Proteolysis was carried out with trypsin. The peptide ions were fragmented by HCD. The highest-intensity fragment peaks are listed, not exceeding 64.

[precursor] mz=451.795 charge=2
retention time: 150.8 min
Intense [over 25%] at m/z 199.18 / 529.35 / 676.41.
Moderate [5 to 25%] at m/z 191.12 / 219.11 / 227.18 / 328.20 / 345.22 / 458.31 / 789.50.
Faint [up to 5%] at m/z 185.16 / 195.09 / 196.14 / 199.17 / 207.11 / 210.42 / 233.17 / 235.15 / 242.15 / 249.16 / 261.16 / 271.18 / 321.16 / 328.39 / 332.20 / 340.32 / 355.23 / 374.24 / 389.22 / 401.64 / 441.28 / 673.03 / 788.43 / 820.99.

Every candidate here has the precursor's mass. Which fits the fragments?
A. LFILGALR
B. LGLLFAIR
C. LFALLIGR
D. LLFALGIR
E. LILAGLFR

Selected: D, LLFALGIR.

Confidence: 99%
Marked peaks: {"345.22": "y3", "458.31": "y4", "529.35": "y5", "676.41": "y6", "789.50": "y7", "227.18": "b2", "374.24": "b3", "271.18": "y2-NH3", "328.20": "y3-NH3", "441.28": "y4-NH3", "199.18": "a2", "191.12": "FA-CO internal", "219.11": "FA internal", "233.17": "LF-CO internal", "242.15": "ALG internal", "261.16": "LF internal", "332.20": "LFA internal", "355.23": "ALGI internal", "389.22": "FALG internal"}